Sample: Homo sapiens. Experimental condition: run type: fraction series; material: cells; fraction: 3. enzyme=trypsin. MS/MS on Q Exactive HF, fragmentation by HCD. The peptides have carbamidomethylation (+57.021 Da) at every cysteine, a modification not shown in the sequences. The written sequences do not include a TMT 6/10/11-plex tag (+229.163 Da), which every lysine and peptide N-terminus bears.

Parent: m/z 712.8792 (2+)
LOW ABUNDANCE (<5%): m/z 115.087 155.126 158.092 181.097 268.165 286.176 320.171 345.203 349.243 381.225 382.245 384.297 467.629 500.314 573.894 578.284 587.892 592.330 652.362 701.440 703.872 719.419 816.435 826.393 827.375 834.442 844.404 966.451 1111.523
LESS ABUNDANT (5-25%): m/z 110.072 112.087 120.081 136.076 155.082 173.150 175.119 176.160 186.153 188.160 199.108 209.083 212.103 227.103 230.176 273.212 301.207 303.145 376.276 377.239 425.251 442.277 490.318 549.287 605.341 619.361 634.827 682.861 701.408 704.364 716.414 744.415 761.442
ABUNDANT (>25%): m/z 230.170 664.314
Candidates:
- FGDDYRPGLR | 0.99
Modifications: only the fixed ones; Molecular formula: C61[13C]4H98N17[15N]O18; Matched intensity: 46%; Backbone bonds with an ion: 6 of 9; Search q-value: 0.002; From protein: Heparan sulfate 2-O-sulfotransferase 1 (HS2ST1, Q7LGA3); Protein's organism: Homo sapiens; Neutral mass: 1423.744 Da; Order taken from the database: G2-D3, P7-L9
Peak identities: imm R-NH3 112.087, imm F 120.081, imm Y 136.076, y1-NH3 158.092, y1 175.119, whole tag 230.170, internal PGL 268.165, a1 349.243, b1 377.239, y6^2+ 381.225, y4-NH3 425.251, y4 442.277, b3 549.287, b4 664.314, prec-H2O^2+ 703.872, prec-NH3^2+ 704.364, y6-NH3 744.415, y6 761.442, b5 827.375, b6-NH3 966.451